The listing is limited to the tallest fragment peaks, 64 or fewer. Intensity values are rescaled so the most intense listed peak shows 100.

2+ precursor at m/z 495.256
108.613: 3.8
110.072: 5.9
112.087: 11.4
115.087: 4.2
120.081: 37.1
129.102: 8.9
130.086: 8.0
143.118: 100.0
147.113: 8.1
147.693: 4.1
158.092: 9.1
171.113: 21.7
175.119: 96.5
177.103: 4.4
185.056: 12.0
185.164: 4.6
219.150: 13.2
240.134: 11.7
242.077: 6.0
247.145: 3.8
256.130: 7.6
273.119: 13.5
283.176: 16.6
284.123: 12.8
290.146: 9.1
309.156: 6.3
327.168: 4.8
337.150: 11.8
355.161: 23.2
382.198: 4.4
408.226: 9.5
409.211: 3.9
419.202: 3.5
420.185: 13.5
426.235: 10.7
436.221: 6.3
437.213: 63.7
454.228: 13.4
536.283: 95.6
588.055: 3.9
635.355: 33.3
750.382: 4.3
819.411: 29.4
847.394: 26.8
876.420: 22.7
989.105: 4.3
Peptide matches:
- GIS[-18.0106]DVVFDR	80%
- GISD[-18.0106]VVFDR	10%
The doubt is over which residue is modified.
Organism: Bacillus subtilis
Neutral mass: 988.497 Da
Peak assignments for the first candidate: a2 at 143.12 | y1 at 175.12 | y4 at 536.28 | y3 at 437.21 | F immonium at 120.08 | y5 at 635.36 | y7 at 819.41 | b4 at 355.16 | b2 at 171.11 | y2-NH3 at 273.12 | y3-NH3 at 420.19 | b5 at 454.23 | int. VF-CO at 219.15 | int. S[-18.0106]DV at 284.12 | int. S[-18.0106]D at 185.06 | b4-H2O at 337.15 | b3 at 240.13 | R-NH3 immonium at 112.09 | a5 at 426.24 | y2 at 290.15 | y1-NH3 at 158.09 | b5-H2O at 436.22 | a4 at 327.17 | y6 at 750.38 | int. VF at 247.15 | y3-H2O at 419.20

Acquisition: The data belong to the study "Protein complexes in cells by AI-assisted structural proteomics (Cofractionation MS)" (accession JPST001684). The analysed material came from Bacillus subtilis subsp. subtilis str. 168. Experimental condition: strain: 168. The digestion used trypsin. The spectra were recorded on Q Exactive.